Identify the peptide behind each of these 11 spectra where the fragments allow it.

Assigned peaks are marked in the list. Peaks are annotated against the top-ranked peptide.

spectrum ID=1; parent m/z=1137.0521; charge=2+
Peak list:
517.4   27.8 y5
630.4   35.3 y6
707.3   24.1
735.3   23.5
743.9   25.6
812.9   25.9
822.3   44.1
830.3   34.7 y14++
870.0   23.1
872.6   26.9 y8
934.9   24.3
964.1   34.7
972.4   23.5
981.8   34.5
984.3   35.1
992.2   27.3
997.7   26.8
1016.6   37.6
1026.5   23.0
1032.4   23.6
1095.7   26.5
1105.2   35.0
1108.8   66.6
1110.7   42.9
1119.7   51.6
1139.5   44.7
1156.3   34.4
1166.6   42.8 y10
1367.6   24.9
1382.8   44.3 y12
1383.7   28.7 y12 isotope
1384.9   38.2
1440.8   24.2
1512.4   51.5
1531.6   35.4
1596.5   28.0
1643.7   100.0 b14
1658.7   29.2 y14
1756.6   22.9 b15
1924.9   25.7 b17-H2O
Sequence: EIASTLM(+15.99)ESEM(+31.99)MEILSVLAK, probability 0.20; EIASTLM(+15.99)ESEMM(+31.99)EILSVLAK, probability 0.15
The peaks do not settle the modification site.

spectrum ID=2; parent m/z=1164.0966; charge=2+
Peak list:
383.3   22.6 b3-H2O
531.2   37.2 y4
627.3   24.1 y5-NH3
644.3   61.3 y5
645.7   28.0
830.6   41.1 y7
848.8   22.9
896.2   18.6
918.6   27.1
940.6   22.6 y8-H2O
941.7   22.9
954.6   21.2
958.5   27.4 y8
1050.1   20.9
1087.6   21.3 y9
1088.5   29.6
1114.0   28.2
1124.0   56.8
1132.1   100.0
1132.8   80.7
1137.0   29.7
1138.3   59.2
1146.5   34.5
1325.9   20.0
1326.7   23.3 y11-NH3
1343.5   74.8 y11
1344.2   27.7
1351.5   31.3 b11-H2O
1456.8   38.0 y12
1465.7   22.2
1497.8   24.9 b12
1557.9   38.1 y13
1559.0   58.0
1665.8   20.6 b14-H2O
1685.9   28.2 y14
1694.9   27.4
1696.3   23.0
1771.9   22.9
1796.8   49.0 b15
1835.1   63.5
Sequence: E(+14.02)QELQQTLQQEQSVLDQLR, probability 0.45; EQE(+14.02)LQQTLQQEQSVLDQLR, probability 0.45
The peaks do not settle the modification site.

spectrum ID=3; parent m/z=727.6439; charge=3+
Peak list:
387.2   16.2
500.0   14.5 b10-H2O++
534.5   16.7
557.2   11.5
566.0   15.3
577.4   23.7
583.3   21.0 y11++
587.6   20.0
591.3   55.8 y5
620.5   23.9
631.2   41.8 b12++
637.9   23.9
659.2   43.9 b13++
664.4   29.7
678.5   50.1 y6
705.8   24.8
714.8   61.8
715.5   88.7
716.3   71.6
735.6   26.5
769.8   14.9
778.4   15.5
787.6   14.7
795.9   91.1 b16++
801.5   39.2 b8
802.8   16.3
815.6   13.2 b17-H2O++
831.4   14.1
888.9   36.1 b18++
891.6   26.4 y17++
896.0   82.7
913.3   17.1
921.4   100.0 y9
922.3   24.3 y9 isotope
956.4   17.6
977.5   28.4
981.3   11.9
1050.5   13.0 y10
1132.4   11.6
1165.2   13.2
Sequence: KGDVEGSQSQDEGEGSGESE(+14.02)R, probability 0.55; KGDVEGSQSQDEGEGSGE(+14.02)SER, probability 0.25
The peaks do not settle the modification site.

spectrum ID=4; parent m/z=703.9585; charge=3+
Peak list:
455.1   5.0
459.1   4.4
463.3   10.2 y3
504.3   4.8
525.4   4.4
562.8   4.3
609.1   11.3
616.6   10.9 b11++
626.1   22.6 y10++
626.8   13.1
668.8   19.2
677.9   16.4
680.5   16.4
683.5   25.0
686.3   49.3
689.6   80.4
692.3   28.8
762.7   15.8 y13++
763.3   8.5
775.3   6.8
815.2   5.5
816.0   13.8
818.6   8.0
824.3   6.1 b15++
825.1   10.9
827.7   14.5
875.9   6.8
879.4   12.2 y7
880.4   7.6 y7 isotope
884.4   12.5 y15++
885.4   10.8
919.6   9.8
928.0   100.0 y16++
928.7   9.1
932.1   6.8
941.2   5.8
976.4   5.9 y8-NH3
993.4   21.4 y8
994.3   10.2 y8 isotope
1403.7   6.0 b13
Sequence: (+26.02)-TKSDESGEEKNGDEDC(+57.02)QR, probability 0.35

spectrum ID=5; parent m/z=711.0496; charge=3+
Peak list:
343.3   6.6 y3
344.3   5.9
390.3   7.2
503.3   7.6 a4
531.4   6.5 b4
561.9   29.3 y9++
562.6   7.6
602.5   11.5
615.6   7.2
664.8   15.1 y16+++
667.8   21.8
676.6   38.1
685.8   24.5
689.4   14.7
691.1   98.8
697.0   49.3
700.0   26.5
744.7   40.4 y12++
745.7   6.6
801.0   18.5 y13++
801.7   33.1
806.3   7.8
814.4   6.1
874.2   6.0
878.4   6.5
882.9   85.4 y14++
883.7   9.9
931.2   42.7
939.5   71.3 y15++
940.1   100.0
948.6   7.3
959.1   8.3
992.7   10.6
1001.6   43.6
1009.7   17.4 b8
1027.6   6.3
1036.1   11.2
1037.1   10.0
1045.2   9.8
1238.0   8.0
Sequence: (+26.02)-NLNYLHLDYNFNLKPVK, probability 0.75

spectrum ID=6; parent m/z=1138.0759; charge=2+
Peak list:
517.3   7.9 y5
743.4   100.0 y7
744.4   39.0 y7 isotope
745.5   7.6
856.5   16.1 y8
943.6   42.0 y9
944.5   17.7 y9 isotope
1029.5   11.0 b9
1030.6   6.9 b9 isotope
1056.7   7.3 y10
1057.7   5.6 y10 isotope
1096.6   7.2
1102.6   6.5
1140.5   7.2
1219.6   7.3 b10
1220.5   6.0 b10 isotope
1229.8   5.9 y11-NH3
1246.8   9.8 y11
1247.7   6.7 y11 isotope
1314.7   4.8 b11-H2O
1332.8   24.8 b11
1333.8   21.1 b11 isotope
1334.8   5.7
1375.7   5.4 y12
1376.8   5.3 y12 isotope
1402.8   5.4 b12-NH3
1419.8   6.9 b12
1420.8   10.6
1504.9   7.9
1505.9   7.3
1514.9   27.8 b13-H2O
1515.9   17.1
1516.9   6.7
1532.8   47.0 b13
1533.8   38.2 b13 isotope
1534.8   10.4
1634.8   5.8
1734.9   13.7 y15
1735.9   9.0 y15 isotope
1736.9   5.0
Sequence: KLAEVTEEEW(+3.99)LSIPEVGDAR, probability 0.40

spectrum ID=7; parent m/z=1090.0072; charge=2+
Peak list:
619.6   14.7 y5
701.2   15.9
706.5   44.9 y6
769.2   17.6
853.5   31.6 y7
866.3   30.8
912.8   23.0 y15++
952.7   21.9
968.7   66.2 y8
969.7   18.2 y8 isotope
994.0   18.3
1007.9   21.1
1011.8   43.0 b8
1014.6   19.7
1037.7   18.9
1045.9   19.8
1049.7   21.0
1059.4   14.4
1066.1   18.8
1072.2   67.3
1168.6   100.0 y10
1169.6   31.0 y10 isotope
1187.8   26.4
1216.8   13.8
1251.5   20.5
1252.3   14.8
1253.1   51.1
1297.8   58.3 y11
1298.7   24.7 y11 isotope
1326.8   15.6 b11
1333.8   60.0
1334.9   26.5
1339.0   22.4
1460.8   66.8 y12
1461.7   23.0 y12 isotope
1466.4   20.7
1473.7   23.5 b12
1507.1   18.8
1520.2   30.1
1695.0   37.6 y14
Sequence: IEIESFYEGE(+14.02)DFSETLTR, probability 0.80; IEIESFYEGED(+14.02)FSETLTR, probability 0.05
The peaks do not settle the modification site.

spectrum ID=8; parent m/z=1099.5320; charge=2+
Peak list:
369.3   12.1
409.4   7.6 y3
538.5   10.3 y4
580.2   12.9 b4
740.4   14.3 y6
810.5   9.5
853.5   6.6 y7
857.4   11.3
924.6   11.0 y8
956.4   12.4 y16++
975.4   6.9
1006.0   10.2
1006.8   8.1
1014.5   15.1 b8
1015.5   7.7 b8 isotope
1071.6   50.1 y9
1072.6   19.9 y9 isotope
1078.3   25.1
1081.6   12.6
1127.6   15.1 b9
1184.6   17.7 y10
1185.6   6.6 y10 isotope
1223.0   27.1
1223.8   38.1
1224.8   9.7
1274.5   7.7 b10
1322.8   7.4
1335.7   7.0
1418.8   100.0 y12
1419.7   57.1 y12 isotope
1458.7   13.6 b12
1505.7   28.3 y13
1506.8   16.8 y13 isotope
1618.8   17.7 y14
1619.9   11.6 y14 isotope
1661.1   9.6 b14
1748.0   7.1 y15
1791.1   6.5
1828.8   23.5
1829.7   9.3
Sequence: (+26.02)-NFYELSPHIFALSDEAYR, probability 0.85

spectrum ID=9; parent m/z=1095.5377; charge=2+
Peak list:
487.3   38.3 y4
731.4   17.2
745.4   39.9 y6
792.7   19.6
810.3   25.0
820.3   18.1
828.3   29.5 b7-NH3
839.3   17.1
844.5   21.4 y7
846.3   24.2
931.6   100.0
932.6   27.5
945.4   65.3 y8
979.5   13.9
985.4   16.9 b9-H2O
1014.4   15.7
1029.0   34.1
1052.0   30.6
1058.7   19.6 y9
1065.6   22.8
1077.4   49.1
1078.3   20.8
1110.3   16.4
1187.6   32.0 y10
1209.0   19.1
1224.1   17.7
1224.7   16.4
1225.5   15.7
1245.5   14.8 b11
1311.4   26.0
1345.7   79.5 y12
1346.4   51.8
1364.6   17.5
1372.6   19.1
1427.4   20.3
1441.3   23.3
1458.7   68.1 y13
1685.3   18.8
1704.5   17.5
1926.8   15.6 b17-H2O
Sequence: WNTDNTLGTEITVE(+14.02)DQLAR, probability 0.30; WNTDNTLGTEITVED(+14.02)QLAR, probability 0.10
The peaks do not settle the modification site.

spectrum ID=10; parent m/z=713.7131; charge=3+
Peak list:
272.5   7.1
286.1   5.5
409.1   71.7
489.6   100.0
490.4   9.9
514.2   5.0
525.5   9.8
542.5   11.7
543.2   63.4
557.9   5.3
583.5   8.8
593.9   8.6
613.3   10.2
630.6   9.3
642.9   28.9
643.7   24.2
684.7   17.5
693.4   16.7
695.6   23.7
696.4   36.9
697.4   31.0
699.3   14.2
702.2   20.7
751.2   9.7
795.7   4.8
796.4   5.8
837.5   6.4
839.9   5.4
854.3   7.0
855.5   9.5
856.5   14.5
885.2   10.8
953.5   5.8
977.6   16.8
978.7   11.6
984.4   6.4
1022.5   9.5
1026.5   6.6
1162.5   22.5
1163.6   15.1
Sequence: unknown

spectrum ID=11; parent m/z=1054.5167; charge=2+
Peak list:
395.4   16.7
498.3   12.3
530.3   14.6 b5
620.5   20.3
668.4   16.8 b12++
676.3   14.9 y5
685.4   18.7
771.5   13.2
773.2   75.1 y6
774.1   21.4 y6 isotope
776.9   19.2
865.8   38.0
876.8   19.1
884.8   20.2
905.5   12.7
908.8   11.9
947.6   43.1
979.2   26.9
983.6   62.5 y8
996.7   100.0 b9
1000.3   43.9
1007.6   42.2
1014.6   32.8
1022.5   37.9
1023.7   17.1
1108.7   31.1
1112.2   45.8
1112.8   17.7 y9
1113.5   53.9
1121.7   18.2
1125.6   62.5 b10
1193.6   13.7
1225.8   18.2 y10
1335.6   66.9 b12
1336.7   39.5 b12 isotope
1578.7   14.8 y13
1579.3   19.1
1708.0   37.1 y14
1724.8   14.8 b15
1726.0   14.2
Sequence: TNGKEPE(+14.02)LLEPIPYEFM(+15.99)A, probability 0.35

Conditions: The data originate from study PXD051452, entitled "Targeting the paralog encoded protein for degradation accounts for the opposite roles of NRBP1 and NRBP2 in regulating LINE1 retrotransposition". Species of origin: Homo sapiens. The proteins underwent trypsin digestion. Fragment m/z values are accurate only to about 0.5.